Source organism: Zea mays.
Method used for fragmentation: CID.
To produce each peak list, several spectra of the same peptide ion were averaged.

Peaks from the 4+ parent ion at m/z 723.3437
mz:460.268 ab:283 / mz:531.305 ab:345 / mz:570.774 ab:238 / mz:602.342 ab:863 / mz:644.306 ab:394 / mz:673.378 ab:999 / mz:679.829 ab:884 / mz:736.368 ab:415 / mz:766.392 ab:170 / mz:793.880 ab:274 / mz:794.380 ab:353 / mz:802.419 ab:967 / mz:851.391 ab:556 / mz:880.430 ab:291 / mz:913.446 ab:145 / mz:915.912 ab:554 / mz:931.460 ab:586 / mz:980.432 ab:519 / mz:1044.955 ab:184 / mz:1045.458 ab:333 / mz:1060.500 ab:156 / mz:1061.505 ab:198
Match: FRPEVHNPYFAIDDEEEEAAAEALK [very high, 99%]
Share of listed intensity explained: 100%
Bonds covered: 15 of 24
Peaks accounted for:
673.378,y7+
802.419,y8+
679.829,b11++
602.342,y6+
931.460,y9+
851.391,b14++
915.912,b15++
980.432,b16++
736.368,b12++
644.306,b10++
794.380,b13++ isotope
531.305,y5+
1045.458,b17++ isotope
880.430,b7+
460.268,y4+
793.880,b13++
570.774,b9++
1061.505,y10+ isotope
1044.955,b17++
766.392,b6+
1060.500,y10+
913.446,y9-H2O+